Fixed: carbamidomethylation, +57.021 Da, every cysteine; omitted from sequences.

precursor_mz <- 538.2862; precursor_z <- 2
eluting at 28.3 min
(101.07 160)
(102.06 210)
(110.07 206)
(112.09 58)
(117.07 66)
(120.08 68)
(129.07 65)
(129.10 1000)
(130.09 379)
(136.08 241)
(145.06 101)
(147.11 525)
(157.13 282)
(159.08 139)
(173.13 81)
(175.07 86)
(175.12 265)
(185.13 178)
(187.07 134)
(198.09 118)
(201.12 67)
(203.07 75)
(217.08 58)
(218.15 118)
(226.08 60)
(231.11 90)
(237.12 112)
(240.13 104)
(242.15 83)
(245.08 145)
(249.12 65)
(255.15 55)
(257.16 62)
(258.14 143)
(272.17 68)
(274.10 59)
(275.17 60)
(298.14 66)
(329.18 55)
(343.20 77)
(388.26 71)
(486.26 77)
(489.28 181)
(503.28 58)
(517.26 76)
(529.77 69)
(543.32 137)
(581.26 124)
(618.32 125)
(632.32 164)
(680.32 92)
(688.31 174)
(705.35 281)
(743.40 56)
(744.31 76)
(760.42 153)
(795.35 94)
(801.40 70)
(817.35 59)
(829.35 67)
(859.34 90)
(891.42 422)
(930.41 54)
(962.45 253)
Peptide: DSLKEDIQK, high
Mods: none; Chemical formula: C45H78N12O18; Monoisotopic mass: 1074.5557 Da; Precursor mass error: +2.0 ppm; Bond coverage: 7 of 8; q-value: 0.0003; Precursor neutral mass: 1074.558 Da; Residues whose order the peaks leave open: D1-S2
Ion assignments: imm Q (101.07) | imm E (102.06) | y1-H2O (129.10) | y1-NH3 (130.09) | y1 (147.11) | a2 (175.07) | b2 (203.07) | y2-H2O (257.16) | y2-NH3 (258.14) | y2 (275.17) | b3-H2O (298.14) | y3 (388.26) | y4-NH3 (486.26) | y4 (503.28) | prec-NH3++ (529.77) | y5 (632.32) | b6 (688.31) | y6-NH3 (743.40) | y6 (760.42) | b7 (801.40)

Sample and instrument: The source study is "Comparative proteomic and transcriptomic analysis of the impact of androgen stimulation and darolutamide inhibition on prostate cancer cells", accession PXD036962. Origin (species): Homo sapiens. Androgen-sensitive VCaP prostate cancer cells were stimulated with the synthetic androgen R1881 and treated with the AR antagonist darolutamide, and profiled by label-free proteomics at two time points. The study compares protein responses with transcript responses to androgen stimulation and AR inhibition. The protease used was trypsin. MS2 spectra: HCD, acquired on Q Exactive Plus.